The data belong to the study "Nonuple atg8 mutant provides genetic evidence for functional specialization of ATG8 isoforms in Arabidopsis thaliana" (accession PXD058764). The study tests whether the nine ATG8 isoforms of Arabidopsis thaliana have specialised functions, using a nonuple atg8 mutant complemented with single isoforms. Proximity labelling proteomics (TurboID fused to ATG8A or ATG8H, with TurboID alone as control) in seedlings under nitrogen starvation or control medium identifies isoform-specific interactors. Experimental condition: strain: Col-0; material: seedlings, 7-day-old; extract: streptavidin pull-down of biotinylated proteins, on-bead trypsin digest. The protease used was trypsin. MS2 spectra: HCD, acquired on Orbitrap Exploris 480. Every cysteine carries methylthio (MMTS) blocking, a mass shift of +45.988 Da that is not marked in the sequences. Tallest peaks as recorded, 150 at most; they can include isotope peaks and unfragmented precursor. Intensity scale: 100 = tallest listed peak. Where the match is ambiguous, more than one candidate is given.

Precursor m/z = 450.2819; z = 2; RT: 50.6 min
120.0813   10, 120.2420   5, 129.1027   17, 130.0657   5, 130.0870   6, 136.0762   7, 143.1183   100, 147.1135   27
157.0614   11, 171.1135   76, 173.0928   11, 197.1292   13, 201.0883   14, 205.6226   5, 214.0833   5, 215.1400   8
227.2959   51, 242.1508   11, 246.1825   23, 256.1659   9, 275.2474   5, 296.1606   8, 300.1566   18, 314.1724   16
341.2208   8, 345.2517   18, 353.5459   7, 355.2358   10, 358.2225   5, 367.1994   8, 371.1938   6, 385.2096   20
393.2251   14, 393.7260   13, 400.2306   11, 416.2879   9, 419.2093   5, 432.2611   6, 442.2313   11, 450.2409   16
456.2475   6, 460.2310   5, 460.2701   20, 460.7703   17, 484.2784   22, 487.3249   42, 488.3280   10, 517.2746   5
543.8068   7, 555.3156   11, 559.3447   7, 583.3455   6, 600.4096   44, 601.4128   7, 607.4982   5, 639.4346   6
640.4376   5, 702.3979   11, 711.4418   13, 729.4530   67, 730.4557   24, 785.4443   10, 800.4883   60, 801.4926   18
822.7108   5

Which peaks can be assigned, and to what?
- 147.1135: y1 +K
- 246.1825: y2 +V
- 345.2517: y3 +V
- 416.2879: y4 +A
- 487.3249: y5 +A
- 600.4096: y6 +I
- 729.4530: y7 +E
- 800.4883: y8 +A
- 171.1135: b2 +VA
- 300.1566: b3 +E
- 484.2784: b5 +IA
- 555.3156: b6 +A
- 129.1027: y1-H2O
- 130.0870: y1-NH3
- 711.4418: y7-H2O
- 143.1183: a2
- 173.0928: AE-CO internal
- 201.0883: AE internal
- 242.1508: AAV internal
- 256.1659: IAA internal
- 296.1606: AEI-H2O internal
- 314.1724: AEI internal
- 341.2208: AAVV internal
- 355.2358: IAAV internal
- 385.2096: AEIA internal
- 488.3280: y5 M+1
- 601.4128: y6 M+1
- 730.4557: y7 M+1
- 801.4926: y8 M+1

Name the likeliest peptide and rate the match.
VAEIAAVVK, probability 99%

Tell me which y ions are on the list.
y1, y2, y3, y4, y5, y6, y7 and y8.

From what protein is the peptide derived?
Uncharacterized protein At2g20950 (At2g20950, Q9SKR6), residues 494 to 502; number of other genes with the same peptide: 8.